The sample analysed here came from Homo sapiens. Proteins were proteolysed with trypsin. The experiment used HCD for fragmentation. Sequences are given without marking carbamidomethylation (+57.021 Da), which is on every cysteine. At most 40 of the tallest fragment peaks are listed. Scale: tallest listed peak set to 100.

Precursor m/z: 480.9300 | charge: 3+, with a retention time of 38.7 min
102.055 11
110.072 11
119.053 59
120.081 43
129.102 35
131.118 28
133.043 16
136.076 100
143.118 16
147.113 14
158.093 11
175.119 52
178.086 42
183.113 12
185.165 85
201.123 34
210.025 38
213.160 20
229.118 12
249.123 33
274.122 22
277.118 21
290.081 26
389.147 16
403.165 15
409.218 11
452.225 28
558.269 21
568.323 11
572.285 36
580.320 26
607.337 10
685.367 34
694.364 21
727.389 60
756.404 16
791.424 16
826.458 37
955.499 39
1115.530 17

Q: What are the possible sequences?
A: LVLCEVFKYNR
P(correct): 90%

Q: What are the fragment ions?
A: immonium E (102.055) | immonium F (120.081) | immonium C(cam) (133.043) | immonium Y (136.076) | y1-NH3 (158.093) | y1 (175.119) | a2 (185.165) | internal-EV-CO (201.123) | b2 (213.160) | internal-EV (229.118) | internal-LC (274.122) | internal-CE (290.081) | internal-CEV (389.147) | internal-LCE (403.165) | y3 (452.225) | y8++ (558.269) | y4 (580.320) | y5 (727.389) | y6 (826.458) | y7 (955.499) | y8 (1115.530)